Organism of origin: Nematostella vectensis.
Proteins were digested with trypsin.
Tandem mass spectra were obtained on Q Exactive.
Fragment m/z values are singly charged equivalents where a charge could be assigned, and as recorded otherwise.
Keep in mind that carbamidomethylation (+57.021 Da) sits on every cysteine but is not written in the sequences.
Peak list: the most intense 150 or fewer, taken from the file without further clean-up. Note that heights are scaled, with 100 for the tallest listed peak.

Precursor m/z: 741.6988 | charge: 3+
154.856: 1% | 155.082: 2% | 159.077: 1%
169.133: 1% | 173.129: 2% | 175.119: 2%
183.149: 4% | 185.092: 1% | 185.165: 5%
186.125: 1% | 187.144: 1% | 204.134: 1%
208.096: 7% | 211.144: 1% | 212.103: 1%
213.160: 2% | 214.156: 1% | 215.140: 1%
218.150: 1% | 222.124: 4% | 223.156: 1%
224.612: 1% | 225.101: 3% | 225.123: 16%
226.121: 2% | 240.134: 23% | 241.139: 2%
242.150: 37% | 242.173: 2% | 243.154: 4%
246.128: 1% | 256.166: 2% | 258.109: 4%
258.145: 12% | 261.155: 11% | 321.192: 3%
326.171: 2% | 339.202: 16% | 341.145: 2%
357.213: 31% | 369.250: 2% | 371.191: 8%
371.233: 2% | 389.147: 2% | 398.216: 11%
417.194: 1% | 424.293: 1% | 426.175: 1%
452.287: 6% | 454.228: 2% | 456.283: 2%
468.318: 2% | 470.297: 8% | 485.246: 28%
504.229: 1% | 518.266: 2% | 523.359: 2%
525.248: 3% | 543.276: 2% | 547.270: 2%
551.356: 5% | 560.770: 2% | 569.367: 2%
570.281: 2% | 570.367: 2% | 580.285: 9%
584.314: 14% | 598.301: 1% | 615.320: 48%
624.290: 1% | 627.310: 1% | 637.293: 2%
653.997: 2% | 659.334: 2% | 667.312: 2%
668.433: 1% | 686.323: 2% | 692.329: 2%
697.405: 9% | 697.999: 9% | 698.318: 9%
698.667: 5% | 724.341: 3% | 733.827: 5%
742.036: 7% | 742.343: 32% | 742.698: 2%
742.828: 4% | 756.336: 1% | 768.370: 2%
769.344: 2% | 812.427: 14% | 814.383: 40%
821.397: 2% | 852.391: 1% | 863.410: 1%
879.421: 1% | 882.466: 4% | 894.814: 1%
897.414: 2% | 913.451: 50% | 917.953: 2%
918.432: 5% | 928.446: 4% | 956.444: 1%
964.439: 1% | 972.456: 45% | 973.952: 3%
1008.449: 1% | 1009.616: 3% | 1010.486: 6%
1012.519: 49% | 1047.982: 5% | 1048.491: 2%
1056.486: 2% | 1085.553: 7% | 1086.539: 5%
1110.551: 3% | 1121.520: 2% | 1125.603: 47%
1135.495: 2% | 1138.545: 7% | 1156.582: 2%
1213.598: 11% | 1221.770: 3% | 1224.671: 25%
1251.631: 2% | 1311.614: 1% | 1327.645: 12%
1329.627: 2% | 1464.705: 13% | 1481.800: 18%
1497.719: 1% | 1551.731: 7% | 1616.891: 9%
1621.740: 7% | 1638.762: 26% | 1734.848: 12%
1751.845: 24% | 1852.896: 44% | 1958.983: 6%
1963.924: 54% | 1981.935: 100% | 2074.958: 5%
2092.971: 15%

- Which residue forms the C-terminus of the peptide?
  K (lysine).

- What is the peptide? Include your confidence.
  * LQETLSSHNGAICDLVSHGGK [99%]

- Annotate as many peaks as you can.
  185.165 is LV-CO internal; 186.125 is y2-H2O; 187.144 is TL-CO internal; 204.134 is y2; 213.160 is LV internal; 214.156 is a2; 215.140 is TL internal; 225.123 is b2-NH3; 242.150 is b2; 243.154 is b2 M+1; 258.109 is QE internal; 261.155 is y3; 371.191 is b3; 389.147 is ICD internal; 398.216 is y4; 426.175 is SSHN internal; 454.228 is b4-H2O; 485.246 is y5; 525.248 is b10-H2O 2+; 543.276 is y10 2+; 560.770 is b11-H2O 2+; 570.281 is y11-NH3 2+; 584.314 is y6; 598.301 is y12-H2O 2+; 697.405 is y7; 724.341 is y14-NH3 2+; 812.427 is y8; 879.421 is b8-NH3; 913.451 is b17 2+; 917.953 is y18-H2O 2+; 918.432 is y18-NH3 2+; 972.456 is y9; 1010.486 is b9; 1110.551 is a11; 1121.520 is b11-NH3; 1138.545 is b11; 1156.582 is y11; 1213.598 is y12; 1251.631 is b12; 1327.645 is y13; 1464.705 is y14; 1551.731 is y15; 1638.762 is y16; 1751.845 is y17; 1852.896 is y18; 1963.924 is y19-H2O; 1981.935 is y19; 2092.971 is y20-NH3

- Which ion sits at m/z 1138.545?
  Ion b11 is the peak at m/z 1138.545: the first 11 residues (LQETLSSHNGA), charge 1+.

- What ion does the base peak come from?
  The m/z 1981.935 peak is y19, meaning the last 19 residues (ETLSSHNGAICDLVSHGGK), charge 1+.

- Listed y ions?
  y2, y3, y4, y5, y6, y7, y8, y9, y10, y11, y12, y13, y14, y15, y16, y17, y18 and y19.

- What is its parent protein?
  WD repeat-containing protein 54 beta-propeller domain-containing protein (NEMVEDRAFT_v1g166198, A7S438), residues 156 to 176.